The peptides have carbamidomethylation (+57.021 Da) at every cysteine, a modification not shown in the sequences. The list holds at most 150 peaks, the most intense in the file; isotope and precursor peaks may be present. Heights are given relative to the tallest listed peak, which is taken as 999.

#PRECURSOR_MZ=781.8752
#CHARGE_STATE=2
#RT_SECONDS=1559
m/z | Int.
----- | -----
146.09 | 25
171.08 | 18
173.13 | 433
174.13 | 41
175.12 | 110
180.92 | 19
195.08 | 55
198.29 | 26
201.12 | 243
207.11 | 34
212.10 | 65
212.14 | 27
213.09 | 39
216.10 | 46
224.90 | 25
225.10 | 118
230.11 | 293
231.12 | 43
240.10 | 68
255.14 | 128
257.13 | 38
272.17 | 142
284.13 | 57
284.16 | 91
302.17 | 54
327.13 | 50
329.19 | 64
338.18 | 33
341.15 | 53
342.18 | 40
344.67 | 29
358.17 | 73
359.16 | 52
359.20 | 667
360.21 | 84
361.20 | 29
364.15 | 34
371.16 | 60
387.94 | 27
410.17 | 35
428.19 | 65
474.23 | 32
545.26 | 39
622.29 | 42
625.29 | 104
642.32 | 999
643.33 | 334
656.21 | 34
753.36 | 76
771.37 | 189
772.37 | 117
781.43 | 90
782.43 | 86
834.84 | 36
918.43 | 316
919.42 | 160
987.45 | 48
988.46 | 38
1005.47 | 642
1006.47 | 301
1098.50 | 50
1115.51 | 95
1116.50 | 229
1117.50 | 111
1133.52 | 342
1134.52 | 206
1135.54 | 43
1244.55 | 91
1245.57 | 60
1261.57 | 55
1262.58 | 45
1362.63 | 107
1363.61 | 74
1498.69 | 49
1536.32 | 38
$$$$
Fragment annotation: y1 175.12, y2 272.17, y3 359.20, y4 474.23, y5 545.26, y6 642.32, y7 771.37, y8 918.43, y9 1005.47, y10 1133.52, y11 1261.57, y12 1362.63, b2 201.12, b3 302.17, y2-NH3 255.14, y3-NH3 342.18, y6-NH3 625.29, y7-H2O 753.36, y9-H2O 987.45, y10-H2O 1115.51, y10-NH3 1116.50, y11-NH3 1244.55, y11-H2O²⁺ 622.29, b3-H2O 284.16, a2 173.13, internal TQ-H2O 212.10, internal QS 216.10, internal TQ 230.11, internal QQ 257.13, internal PAD 284.13, internal TQQ 358.17, internal SFE 364.15, internal PADS 371.16, a2 M+1 174.13, internal TQ M+1 231.12, y3 M+1 360.21, y6 M+1 643.33, y7 M+1 772.37, y8 M+1 919.42, y9-H2O M+1 988.46, y9 M+1 1006.47, y10-NH3 M+1 1117.50, y10 M+1 1134.52, y10 M+2 1135.54, y11 M+1 1262.58
Potential peptides: {"TVTQQSFEPADSPR": "confident"}
Calculated monoisotopic mass: 1561.7372 Da; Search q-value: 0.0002; Protein: Orotidine 5'-phosphate decarboxylase (MMYC01_201197, A0A175VS03); Position in protein: 212-225; Precursor neutral mass: 1561.736 Da; Termini: one end was not made by the enzyme; Residues the ladder does not order: T1-V2

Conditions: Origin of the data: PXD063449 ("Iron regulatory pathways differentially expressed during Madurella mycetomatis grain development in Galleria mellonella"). Organism: Madurella mycetomatis. Sample details: strain: MM55; material: mycelia; treatment: iron limitation; time: 7 days; medium: iron-deplete yeast nitrogen base with glucose and glutamine, pH 6.5; extract: SDS lysate, FASP tryptic digest. enzyme=trypsin. Note that the data were acquired on Q Exactive with HCD fragmentation.